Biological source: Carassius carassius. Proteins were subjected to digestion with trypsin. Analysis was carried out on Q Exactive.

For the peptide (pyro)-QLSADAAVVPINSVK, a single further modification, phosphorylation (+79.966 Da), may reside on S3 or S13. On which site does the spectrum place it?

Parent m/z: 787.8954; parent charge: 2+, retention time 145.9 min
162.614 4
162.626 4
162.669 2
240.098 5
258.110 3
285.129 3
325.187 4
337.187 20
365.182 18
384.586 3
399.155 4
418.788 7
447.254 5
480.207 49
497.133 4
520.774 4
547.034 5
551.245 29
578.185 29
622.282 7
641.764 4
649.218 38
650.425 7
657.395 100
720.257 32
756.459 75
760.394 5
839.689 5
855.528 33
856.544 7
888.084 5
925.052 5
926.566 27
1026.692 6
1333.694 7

On the basis of b6 at 649.218, y6 at 657.395 and y7 at 756.459, the site that fits is S3, not S13. S3 bears the modification, and the peptide is (pyro)-QLS(ph)ADAAVVPINSVK.

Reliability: 99%
Labelled peaks:
internal ADA	258.110
internal PIN	325.187
b4-98	365.182
y4	447.254
b5-98	480.207
b6-98	551.245
b5	578.185
b7-98	622.282
b6	649.218
y6	657.395
b7	720.257
y7	756.459
y8	855.528
y9	926.566